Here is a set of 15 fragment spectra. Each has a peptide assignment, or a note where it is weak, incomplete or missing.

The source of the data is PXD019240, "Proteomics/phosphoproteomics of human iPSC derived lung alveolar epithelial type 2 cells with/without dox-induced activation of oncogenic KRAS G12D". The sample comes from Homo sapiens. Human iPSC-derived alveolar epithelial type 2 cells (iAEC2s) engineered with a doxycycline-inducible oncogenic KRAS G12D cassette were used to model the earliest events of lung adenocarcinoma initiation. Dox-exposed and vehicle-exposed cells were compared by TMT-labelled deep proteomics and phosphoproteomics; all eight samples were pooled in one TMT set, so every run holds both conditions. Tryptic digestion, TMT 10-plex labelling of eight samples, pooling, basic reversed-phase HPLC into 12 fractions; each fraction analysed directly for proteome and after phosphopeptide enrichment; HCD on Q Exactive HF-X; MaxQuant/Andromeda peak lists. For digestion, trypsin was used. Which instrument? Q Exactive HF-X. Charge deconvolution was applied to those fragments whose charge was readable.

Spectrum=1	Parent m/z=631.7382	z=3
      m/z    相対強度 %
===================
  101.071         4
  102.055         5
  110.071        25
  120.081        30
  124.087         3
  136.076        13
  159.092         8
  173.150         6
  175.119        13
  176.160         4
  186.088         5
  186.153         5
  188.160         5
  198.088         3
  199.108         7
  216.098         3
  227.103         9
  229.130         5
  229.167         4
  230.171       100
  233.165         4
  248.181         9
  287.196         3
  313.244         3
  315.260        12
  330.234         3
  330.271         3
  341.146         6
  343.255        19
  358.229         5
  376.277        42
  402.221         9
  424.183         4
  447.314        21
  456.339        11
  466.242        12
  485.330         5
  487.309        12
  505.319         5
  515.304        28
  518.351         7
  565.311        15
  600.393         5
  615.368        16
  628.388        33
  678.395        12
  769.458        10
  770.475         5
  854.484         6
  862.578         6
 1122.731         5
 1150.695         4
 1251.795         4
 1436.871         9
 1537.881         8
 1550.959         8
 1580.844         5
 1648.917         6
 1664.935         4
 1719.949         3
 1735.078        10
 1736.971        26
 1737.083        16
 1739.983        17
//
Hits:
1. (+229.16)-IIWQFIK(+229.16)EK(+229.16) as its M+1 isotope | 0.99
Monoisotopic mass: 1891.1904 Da
Share of listed intensity explained: 39%
Protein's organism: Homo sapiens
Observed mass: 1892.193 Da (M+1 peak)
Peaks accounted for: 376.277 is y1+ | 505.319 is y2+ | 862.578 is y3+ | 1122.731 is y5+ | 1436.871 is y7+ | 343.255 is b1+ | 456.339 is b2+ | 770.475 is b4+ | 487.309 is y2-H2O+ | 315.260 is a1+ | 600.393 is internal IK(+229.16)E | 101.071 is imm(Q) | 102.055 is imm(E) | 120.081 is imm(F) | 159.092 is imm(W) | 230.171 is cleaved tag

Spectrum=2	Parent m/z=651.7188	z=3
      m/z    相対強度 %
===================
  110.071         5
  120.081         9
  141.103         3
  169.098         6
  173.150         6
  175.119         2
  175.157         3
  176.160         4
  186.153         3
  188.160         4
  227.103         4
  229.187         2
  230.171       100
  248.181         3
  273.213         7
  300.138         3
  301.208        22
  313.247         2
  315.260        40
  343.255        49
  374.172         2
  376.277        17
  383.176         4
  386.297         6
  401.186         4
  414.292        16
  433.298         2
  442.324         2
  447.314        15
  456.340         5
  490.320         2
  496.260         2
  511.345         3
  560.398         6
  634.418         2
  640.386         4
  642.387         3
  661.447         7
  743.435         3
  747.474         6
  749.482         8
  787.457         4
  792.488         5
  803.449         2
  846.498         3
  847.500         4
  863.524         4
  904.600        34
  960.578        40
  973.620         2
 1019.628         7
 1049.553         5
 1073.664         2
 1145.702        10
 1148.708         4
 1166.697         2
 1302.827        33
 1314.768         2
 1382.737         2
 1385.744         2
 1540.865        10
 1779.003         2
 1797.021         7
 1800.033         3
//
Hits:
1. (+229.16)-ALPEFFN(+0.98)GK(+229.16)NK(+229.16) | 0.99
Monoisotopic mass: 1952.1340 Da
Share of listed intensity explained: 41%
Observed mass: 1952.135 Da
Peaks accounted for: 376.277 is y1+ | 490.320 is y2+ | 904.600 is y4+ | 1019.628 is y5+ | 1166.697 is y6+ | 301.208 is b1+ | 414.292 is b2+ | 511.345 is b3+ | 640.386 is b4+ | 787.457 is b5+ | 1049.553 is b7+ | 273.213 is a1+ | 386.297 is a2+ | 374.172 is internal PEF | 120.081 is imm(F) | 230.171 is cleaved tag

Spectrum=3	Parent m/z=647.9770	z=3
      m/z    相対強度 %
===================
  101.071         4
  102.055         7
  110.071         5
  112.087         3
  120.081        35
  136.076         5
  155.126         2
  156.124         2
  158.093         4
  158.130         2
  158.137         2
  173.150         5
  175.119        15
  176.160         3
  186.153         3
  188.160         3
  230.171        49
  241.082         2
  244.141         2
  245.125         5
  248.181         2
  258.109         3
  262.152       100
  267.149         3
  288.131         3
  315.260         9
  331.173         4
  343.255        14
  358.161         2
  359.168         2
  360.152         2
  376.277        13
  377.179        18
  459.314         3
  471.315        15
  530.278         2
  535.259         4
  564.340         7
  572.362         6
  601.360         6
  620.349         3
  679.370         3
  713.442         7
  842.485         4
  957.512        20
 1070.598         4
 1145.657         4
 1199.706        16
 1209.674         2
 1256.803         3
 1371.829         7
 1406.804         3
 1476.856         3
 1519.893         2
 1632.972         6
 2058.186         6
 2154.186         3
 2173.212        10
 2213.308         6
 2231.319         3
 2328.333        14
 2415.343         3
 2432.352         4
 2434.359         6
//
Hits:
1. DPPHNNFFFFDGMK(+229.16) | 0.40
Observed mass: 1940.909 Da
Peaks accounted for: 376.277 is y1+ | 564.340 is y3+ | 679.370 is y4+ | 110.071 is imm(H) | 120.081 is imm(F) | 230.171 is cleaved tag

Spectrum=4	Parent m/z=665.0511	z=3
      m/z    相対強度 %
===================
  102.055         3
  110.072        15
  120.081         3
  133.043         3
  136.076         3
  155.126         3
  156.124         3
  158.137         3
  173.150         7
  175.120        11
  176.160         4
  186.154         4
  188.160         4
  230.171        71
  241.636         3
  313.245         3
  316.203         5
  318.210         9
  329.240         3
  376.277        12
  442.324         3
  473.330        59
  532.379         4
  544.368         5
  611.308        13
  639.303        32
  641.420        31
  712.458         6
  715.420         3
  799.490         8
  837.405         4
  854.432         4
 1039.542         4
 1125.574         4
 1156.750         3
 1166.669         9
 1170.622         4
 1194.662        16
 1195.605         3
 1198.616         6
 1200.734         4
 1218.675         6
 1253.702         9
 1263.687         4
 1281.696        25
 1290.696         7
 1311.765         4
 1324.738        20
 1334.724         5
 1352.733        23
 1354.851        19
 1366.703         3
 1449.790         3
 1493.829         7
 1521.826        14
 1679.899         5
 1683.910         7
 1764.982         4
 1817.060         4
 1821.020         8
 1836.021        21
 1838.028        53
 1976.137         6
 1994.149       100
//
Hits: not identified
Observed mass: 1992.131 Da

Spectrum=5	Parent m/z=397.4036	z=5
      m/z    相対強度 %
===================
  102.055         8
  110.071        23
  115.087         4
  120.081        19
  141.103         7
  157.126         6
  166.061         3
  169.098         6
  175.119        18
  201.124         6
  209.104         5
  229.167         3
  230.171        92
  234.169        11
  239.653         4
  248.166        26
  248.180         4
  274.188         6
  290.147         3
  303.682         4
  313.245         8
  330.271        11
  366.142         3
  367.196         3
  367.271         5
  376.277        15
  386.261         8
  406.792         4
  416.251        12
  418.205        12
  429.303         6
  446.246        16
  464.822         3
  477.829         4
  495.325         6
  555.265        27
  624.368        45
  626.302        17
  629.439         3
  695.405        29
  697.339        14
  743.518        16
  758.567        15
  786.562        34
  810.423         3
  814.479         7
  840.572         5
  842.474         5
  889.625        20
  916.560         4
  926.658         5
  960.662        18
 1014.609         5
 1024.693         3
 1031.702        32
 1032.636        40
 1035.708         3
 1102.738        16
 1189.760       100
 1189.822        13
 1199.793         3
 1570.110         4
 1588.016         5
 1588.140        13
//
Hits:
1. K(+229.16)HEAFESDLAAHQDR | 0.90
2. (+229.16)-KHEAFESDLAAHQDR | 0.10
Same sequence; the site is what is uncertain.
Monoisotopic mass: 1981.9809 Da
Share of listed intensity explained: 42%
Observed mass: 1981.982 Da
Peaks accounted for, taking the likeliest candidate: 175.119 is y1+ | 290.147 is y2+ | 418.205 is y3+ | 555.265 is y4+ | 626.302 is y5+ | 697.339 is y6+ | 810.423 is y7+ | 495.325 is b2+ | 248.166 is b2++ | 624.368 is b3+ | 695.405 is b4+ | 842.474 is b5+ | 239.653 is b2-NH3++ | 303.682 is b3-H2O++ | 330.271 is a1+ | 814.479 is a5+ | 102.055 is imm(E) | 110.071 is imm(H) | 120.081 is imm(F) | 230.171 is cleaved tag

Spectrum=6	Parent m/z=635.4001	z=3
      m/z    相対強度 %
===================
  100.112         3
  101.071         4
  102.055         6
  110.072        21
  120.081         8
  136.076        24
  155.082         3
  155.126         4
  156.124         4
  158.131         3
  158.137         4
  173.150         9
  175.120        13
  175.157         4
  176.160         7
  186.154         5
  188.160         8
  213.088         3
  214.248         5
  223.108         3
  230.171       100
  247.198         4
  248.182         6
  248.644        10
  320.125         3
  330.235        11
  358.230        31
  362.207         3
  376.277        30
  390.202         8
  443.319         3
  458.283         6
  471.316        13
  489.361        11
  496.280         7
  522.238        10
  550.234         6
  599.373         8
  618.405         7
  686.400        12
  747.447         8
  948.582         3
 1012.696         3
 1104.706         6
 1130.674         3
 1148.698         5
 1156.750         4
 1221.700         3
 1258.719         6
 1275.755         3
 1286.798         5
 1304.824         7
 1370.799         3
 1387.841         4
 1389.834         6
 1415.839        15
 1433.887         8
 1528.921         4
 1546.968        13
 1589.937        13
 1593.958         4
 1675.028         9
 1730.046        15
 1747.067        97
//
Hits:
1. (+229.16)-QIQSLK(+229.16)EEIK(+229.16) as its M+1 isotope | 0.99
Monoisotopic mass: 1902.1758 Da
Share of listed intensity explained: 39%
Protein's organism: Homo sapiens
Observed mass: 1903.178 Da (M+1 peak)
Peaks accounted for: 376.277 is y1+ | 489.361 is y2+ | 618.405 is y3+ | 747.447 is y4+ | 1104.706 is y5+ | 1304.824 is y7+ | 358.230 is b1+ | 471.316 is b2+ | 599.373 is b3+ | 686.400 is b4+ | 1156.750 is b6+ | 330.235 is a1+ | 443.319 is a2+ | 101.071 is imm(Q) | 102.055 is imm(E) | 230.171 is cleaved tag

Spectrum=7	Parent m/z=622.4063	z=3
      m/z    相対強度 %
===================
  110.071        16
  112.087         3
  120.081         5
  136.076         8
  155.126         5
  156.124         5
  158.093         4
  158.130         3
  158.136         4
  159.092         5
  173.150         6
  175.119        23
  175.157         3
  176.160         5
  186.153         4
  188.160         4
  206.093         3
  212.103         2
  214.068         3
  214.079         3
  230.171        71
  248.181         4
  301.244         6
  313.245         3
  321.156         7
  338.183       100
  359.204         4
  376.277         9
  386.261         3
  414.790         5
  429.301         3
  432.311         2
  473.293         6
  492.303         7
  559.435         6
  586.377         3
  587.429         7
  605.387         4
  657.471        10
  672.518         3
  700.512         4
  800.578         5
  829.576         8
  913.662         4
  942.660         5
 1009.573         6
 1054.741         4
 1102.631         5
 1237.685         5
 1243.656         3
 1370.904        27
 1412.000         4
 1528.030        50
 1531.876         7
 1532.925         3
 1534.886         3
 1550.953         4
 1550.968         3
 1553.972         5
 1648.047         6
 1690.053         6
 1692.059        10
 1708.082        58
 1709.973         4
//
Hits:
1. (+229.16)-K(+229.16)LQLIK(+229.16)DYR as its M+1 isotope | 0.99
Monoisotopic mass: 1863.1914 Da
Share of listed intensity explained: 42%
Protein's organism: Homo sapiens
Observed mass: 1864.197 Da (M+1 peak)
Peaks accounted for: 175.119 is y1+ | 338.183 is y2+ | 587.429 is b1+ | 700.512 is b2+ | 414.790 is b3++ | 1054.741 is b5+ | 1412.000 is b6+ | 158.093 is y1-NH3+ | 321.156 is y2-NH3+ | 559.435 is a1+ | 672.518 is a2+ | 800.578 is a3+ | 586.377 is internal IK(+229.16)D | 112.087 is imm(R-NH3) | 136.076 is imm(Y) | 230.171 is cleaved tag

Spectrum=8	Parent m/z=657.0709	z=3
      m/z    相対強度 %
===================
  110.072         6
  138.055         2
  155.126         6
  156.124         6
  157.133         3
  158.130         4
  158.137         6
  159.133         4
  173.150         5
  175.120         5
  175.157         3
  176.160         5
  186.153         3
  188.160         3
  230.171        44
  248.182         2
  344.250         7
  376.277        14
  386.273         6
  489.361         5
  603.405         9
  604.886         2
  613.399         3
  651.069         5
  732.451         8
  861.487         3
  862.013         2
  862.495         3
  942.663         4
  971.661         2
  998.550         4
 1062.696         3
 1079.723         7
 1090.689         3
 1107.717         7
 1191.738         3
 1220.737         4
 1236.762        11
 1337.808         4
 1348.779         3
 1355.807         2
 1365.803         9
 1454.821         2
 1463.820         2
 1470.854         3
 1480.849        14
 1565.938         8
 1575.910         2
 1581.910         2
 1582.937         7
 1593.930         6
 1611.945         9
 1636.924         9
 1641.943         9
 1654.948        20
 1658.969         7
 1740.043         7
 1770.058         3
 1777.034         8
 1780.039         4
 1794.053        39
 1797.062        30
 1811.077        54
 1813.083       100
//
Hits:
1. (+229.16)-RLNK(+229.16)HEENLK(+229.16) as its M+1 isotope | 0.99
Monoisotopic mass: 1967.1885 Da
Share of listed intensity explained: 28%
Protein's organism: Homo sapiens
Observed mass: 1968.191 Da (M+1 peak)
Peaks accounted for: 376.277 is y1+ | 489.361 is y2+ | 603.405 is y3+ | 732.451 is y4+ | 861.487 is y5+ | 998.550 is y6+ | 1355.807 is y7+ | 1582.937 is y9+ | 386.273 is b1+ | 613.399 is b3+ | 1107.717 is b5+ | 1236.762 is b6+ | 1365.803 is b7+ | 1337.808 is y7-H2O+ | 1090.689 is b5-NH3+ | 1348.779 is b7-NH3+ | 1575.910 is b9-NH3+ | 1079.723 is a5+ | 651.069 is precursor-NH3+++ | 110.072 is imm(H) | 230.171 is cleaved tag | 862.495 is y5+ isotope

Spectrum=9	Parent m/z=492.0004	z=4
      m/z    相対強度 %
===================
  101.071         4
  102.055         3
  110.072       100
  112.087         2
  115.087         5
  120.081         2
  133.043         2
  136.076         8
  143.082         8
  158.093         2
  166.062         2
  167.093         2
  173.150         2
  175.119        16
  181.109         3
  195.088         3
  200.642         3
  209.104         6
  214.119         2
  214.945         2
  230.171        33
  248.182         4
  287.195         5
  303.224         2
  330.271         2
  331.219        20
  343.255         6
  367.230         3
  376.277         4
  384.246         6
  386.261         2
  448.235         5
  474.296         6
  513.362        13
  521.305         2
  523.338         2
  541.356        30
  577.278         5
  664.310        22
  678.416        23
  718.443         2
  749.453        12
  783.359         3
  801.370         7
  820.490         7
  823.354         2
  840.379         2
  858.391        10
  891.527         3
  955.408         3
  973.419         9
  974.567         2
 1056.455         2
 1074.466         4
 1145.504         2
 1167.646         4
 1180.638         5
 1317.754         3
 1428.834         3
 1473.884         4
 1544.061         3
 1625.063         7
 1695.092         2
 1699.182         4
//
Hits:
1. (+229.16)-TPIHAAATN(+0.98)GHSEC(+57.02)LR | 0.99
Monoisotopic mass: 1963.9737 Da
Share of listed intensity explained: 78%
Protein's organism: Homo sapiens
Observed mass: 1963.972 Da
Peaks accounted for: 175.119 is y1+ | 448.235 is y3+ | 577.278 is y4+ | 664.310 is y5+ | 801.370 is y6+ | 858.391 is y7+ | 973.419 is y8+ | 1074.466 is y9+ | 1145.504 is y10+ | 331.219 is b1+ | 541.356 is b3+ | 678.416 is b4+ | 749.453 is b5+ | 820.490 is b6+ | 891.527 is b7+ | 158.093 is y1-NH3+ | 783.359 is y6-H2O+ | 840.379 is y7-H2O+ | 955.408 is y8-H2O+ | 1056.455 is y9-H2O+ | 974.567 is b8-H2O+ | 303.224 is a1+ | 513.362 is a3+ | 115.087 is internal AA-CO | 143.082 is internal AA | 167.093 is internal GH-CO | 181.109 is internal HA-CO | 195.088 is internal GH | 209.104 is internal HA | 214.119 is internal AAA | 102.055 is imm(E) | 110.072 is imm(H) | 112.087 is imm(R-NH3) | 133.043 is imm(C(cam)) | 230.171 is cleaved tag

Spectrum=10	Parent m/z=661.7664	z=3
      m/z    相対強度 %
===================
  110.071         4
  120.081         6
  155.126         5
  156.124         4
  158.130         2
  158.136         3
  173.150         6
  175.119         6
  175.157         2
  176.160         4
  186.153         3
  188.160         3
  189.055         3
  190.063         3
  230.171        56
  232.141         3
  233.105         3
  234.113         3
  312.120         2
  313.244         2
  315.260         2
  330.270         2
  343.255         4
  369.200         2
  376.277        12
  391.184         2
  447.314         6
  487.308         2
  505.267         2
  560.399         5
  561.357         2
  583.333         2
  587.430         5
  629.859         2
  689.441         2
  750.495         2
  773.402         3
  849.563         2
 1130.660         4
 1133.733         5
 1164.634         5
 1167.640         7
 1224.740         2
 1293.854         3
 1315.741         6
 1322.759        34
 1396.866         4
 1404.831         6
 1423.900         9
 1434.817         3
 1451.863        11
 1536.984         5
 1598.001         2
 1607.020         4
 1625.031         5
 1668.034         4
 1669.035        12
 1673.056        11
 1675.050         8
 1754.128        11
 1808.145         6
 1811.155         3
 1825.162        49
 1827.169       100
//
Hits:
1. (+229.16)-K(+229.16)YVSK(+229.16)ELAK(+229.16) as its M+1 isotope | 0.90
Monoisotopic mass: 1981.2747 Da
Share of listed intensity explained: 21%
Protein's organism: Homo sapiens
Observed mass: 1982.277 Da (M+1 peak)
Peaks accounted for: 376.277 is y1+ | 447.314 is y2+ | 560.399 is y3+ | 689.441 is y4+ | 1133.733 is y6+ | 587.430 is b1+ | 750.495 is b2+ | 849.563 is b3+ | 1293.854 is b5+ | 1607.020 is b8+ | 230.171 is cleaved tag

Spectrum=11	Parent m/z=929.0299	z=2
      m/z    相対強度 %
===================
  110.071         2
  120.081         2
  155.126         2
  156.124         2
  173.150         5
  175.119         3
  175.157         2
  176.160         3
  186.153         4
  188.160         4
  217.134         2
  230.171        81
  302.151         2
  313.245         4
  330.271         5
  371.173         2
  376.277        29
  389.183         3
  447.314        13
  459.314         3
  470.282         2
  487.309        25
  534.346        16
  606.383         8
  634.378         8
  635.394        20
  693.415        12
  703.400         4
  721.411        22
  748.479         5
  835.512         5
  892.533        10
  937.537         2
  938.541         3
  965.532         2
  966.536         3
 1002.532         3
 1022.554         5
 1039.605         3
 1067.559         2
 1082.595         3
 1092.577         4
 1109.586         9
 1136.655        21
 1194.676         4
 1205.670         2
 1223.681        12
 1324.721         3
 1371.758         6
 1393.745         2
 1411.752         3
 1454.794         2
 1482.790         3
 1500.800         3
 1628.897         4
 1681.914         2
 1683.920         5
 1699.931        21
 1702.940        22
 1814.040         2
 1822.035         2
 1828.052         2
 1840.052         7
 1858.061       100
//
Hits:
1. (+229.16)-KEFSPFGSITSAK(+229.16) | 0.50
2. K(+229.16)EFSPFGSITSAK(+229.16) | 0.45
Same sequence; the site is what is uncertain.
Protein's organism: Homo sapiens
Observed mass: 1856.045 Da
Peaks accounted for, taking the likeliest candidate: 376.277 is y1+ | 447.314 is y2+ | 534.346 is y3+ | 635.394 is y4+ | 748.479 is y5+ | 835.512 is y6+ | 892.533 is y7+ | 1039.605 is y8+ | 1136.655 is y9+ | 1223.681 is y10+ | 487.309 is b2+ | 634.378 is b3+ | 721.411 is b4+ | 965.532 is b6+ | 1022.554 is b7+ | 1109.586 is b8+ | 1205.670 is y10-H2O+ | 470.282 is b2-NH3+ | 703.400 is b4-H2O+ | 330.271 is a1+ | 459.314 is a2+ | 606.383 is a3+ | 693.415 is a4+ | 937.537 is a6+ | 302.151 is internal PFG | 389.183 is internal SPFG | 120.081 is imm(F) | 230.171 is cleaved tag

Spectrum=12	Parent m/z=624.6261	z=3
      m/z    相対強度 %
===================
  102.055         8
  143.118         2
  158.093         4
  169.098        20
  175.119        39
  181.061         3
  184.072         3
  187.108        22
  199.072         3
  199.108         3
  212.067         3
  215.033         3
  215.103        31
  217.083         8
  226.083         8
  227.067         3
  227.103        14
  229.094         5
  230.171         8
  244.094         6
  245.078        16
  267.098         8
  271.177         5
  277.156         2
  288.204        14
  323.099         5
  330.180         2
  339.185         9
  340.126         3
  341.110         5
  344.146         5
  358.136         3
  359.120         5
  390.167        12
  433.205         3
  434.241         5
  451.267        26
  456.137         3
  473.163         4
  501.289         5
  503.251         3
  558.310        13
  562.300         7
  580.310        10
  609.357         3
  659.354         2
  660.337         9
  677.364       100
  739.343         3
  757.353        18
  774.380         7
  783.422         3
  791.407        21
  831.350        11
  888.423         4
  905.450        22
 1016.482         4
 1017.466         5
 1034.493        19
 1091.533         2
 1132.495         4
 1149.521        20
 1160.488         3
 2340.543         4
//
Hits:
1. (+229.16)-VGDGPQQEPGEDEER as its M+1 isotope | 0.80
Observed mass: 1870.856 Da (M+1 peak)
Peaks accounted for: 175.119 is y1+ | 433.205 is y3+ | 831.350 is y7+ | 501.289 is b3+ | 558.310 is b4+ | 783.422 is b6+ | 158.093 is y1-NH3+ | 102.055 is imm(E) | 230.171 is cleaved tag

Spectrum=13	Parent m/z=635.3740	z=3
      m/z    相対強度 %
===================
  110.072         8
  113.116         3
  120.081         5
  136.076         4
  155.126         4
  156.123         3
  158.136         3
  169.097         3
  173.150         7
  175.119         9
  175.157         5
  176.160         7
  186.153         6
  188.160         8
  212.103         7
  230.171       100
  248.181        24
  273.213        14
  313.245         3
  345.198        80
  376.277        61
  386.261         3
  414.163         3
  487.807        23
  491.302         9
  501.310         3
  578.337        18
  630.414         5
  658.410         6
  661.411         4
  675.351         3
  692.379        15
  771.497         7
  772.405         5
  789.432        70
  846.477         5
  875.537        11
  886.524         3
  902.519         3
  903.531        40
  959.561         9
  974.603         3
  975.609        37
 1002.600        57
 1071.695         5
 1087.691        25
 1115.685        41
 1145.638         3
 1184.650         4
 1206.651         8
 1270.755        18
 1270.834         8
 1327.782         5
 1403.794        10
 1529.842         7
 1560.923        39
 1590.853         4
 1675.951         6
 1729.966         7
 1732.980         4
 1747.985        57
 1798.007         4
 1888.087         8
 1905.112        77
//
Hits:
1. (+229.16)-N(+0.98)GK(+229.16)GSVLPNSDK(+229.16) | 0.99
Monoisotopic mass: 1903.0983 Da
Share of listed intensity explained: 52%
Protein's organism: Homo sapiens
Observed mass: 1903.100 Da
Peaks accounted for: 376.277 is y1+ | 491.302 is y2+ | 578.337 is y3+ | 692.379 is y4+ | 789.432 is y5+ | 902.519 is y6+ | 1145.638 is y9+ | 345.198 is b1+ | 903.531 is b5+ | 1002.600 is b6+ | 1115.685 is b7+ | 675.351 is y4-NH3+ | 772.405 is y5-NH3+ | 875.537 is a5+ | 974.603 is a6+ | 1087.691 is a7+ | 414.163 is internal PNSD | 230.171 is cleaved tag

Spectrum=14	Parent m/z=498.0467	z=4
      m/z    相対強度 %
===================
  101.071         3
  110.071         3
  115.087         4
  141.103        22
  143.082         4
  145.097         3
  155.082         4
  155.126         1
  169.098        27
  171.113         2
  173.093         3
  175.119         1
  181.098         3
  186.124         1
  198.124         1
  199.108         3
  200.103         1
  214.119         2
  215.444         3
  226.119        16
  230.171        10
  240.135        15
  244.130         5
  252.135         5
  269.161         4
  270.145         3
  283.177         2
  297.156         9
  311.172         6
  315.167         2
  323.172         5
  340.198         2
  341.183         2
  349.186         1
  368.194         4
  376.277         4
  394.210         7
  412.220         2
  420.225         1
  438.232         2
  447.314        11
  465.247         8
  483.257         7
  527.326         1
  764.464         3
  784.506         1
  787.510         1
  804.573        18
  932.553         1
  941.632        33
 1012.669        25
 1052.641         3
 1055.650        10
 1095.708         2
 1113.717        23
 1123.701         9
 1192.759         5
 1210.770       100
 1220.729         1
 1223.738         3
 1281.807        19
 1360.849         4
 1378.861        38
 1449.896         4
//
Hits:
1. GAPAAATAPAPTAHK(+229.16)AK(+229.16) | 0.98
Monoisotopic mass: 1988.1573 Da
Share of listed intensity explained: 88%
Protein's organism: Homo sapiens
Observed mass: 1988.158 Da
Peaks accounted for: 376.277 is y1+ | 447.314 is y2+ | 804.573 is y3+ | 941.632 is y4+ | 1012.669 is y5+ | 1113.717 is y6+ | 1210.770 is y7+ | 1281.807 is y8+ | 1378.861 is y9+ | 1449.896 is y10+ | 226.119 is b3+ | 297.156 is b4+ | 368.194 is b5+ | 1095.708 is y6-H2O+ | 1192.759 is y7-H2O+ | 1360.849 is y9-H2O+ | 101.071 is a2+ | 198.124 is a3+ | 269.161 is a4+ | 340.198 is a5+ | 115.087 is internal AA-CO | 141.103 is internal AP-CO | 143.082 is internal AA | 145.097 is internal AT-CO | 155.082 is internal AT-H2O | 169.098 is internal AP | 171.113 is internal PT-CO | 173.093 is internal AT | 181.098 is internal PT-H2O | 199.108 is internal PT | 214.119 is internal AAA | 240.135 is internal APA | 244.130 is internal AAT | 252.135 is internal TAP-H2O | 270.145 is internal TAP | 311.172 is internal APAA | 315.167 is internal AAAT | 341.183 is internal ATAP | 412.220 is internal PAAAT | 483.257 is internal PAAATA | 764.464 is internal PTAHK(+229.16) | 110.071 is imm(H) | 230.171 is cleaved tag

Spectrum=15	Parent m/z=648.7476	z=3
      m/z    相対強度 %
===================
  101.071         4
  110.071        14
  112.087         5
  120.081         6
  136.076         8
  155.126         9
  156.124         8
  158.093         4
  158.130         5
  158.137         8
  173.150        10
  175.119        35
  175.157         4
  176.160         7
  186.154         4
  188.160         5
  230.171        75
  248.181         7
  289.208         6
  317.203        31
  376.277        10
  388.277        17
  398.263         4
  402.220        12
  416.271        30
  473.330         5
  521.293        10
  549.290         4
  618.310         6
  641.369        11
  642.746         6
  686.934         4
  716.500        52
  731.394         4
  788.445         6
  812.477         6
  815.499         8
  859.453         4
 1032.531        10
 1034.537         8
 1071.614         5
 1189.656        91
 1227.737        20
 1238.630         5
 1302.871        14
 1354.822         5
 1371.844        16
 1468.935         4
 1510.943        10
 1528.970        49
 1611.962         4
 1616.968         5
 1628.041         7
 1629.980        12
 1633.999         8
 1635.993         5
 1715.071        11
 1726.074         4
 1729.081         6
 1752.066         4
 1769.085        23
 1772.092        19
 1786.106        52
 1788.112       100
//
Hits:
1. (+229.16)-SVPELK(+229.16)DALK(+229.16)R as its M+1 isotope | 0.60
Observed mass: 1943.221 Da (M+1 peak)
Peaks accounted for: 175.119 is y1+ | 716.500 is y4+ | 317.203 is b1+ | 416.271 is b2+ | 1227.737 is b7+ | 158.093 is y1-NH3+ | 1510.943 is y9-NH3+ | 398.263 is b2-H2O+ | 289.208 is a1+ | 388.277 is a2+ | 812.477 is internal PELK(+229.16)D | 112.087 is imm(R-NH3) | 230.171 is cleaved tag